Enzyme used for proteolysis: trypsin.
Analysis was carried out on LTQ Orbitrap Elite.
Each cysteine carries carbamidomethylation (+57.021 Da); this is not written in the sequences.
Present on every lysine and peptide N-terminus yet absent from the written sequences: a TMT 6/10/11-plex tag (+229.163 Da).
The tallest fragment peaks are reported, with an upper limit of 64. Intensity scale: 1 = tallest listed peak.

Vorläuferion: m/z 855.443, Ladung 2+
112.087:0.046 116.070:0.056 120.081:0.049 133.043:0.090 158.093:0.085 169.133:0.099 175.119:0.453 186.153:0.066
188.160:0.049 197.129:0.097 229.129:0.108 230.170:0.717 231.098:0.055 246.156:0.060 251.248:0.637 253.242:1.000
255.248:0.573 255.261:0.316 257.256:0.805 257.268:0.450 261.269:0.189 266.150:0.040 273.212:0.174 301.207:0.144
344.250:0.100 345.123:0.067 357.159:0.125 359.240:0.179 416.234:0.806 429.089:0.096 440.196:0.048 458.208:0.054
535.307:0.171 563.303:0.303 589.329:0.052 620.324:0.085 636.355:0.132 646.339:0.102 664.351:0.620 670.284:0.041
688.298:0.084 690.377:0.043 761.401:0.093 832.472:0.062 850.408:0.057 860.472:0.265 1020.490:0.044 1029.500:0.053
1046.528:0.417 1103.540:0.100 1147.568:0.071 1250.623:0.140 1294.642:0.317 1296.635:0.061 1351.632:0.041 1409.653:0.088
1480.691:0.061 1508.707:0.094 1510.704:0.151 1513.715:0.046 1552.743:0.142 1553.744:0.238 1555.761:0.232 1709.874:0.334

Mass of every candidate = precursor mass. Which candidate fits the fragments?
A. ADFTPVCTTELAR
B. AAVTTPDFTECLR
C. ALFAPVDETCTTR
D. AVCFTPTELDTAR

It's A: ADFTPVCTTELAR. Matched b and y fragment ions: 17 for A, 3 for B, 3 for C and 4 for D.

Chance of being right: 99%
Peak annotations: y_1 = 175.12; y_2 = 246.16; y_3 = 359.24; y_5 = 589.33; y_6 = 690.38; y_7 = 850.41; y_9 = 1046.53; y_10 = 1147.57; y_11 = 1294.64; b_1 = 301.21; b_2 = 416.23; b_3 = 563.30; b_4 = 664.35; b_5 = 761.40; b_6 = 860.47; b_7 = 1020.49; b_10 = 1351.63; y_1-NH3 = 158.09; y_2-NH3 = 229.13; y_9-NH3 = 1029.50; b_4-H2O = 646.34; b_8-H2O = 1103.54; a_1 = 273.21; a_3 = 535.31; a_4 = 636.36; a_6 = 832.47; precursor = 1709.87; internal PVC = 357.16; internal TPVC = 458.21; internal PVCTTE = 688.30; Imm-R-NH3 = 112.09; Imm-F = 120.08; Imm-C(cam) = 133.04; cleaved tag = 230.17